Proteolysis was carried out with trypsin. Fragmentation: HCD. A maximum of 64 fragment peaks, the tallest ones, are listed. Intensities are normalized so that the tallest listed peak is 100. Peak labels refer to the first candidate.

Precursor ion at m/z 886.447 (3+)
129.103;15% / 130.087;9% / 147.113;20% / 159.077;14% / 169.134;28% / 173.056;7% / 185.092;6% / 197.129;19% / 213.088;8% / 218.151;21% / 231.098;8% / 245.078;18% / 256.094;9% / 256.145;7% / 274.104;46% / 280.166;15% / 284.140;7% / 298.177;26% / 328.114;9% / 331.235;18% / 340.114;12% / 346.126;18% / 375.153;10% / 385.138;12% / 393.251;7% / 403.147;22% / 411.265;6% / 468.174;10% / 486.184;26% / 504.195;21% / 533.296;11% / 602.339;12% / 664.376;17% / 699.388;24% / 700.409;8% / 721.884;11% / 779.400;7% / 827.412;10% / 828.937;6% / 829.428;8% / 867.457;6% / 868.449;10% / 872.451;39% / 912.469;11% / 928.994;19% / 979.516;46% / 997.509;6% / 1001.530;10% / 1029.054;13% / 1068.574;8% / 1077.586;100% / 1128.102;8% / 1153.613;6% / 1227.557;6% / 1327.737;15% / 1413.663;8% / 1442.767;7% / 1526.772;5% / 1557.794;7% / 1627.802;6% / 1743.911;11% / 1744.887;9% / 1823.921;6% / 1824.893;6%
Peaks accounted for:
147.113  y1 +K
218.151  y2 +A
331.235  y3 +L
533.296  y5 +SD
1001.530  y10
1327.737  y13 +GIR
664.376  y13++
1442.767  y14 +D
721.884  y14++
1557.794  y15 +D
779.400  y15++
828.937  y16++ +V
872.451  y17++ +S
928.994  y18++ +I
979.516  y19++ +T
1029.054  y20++ +V
1077.586  y21++ +P
1128.102  y22++ +T
159.077  b2 +TG
274.104  b3 +D
403.147  b4 +E
504.195  b5 +T
129.103  y1-H2O
130.087  y1-NH3
1068.574  y21-H2O++
256.094  b3-H2O
385.138  b4-H2O
486.184  b5-H2O
375.153  a4
169.134  int. PV-CO
173.056  int. GD
197.129  int. PV
213.088  int. ET-H2O
231.098  int. ET
245.078  int. DE
280.166  int. TPV-H2O
298.177  int. TPV
328.114  int. DET-H2O
346.126  int. DET
411.265  int. PVTI
Peptide candidates:
* TGDETPVTISVDDGIRPNASVSDLAK: 99%
Modified residues: none
Molecular formula: C111H185N31O44
Calculated mass: 2656.3192 Da
Matched intensity: 78%
Backbone bonds with an ion: 17 of 25
Precursor neutral mass: 2656.319 Da
Residues the ladder does not order: T1-G2, G14-R16, P17-V21, S22-D23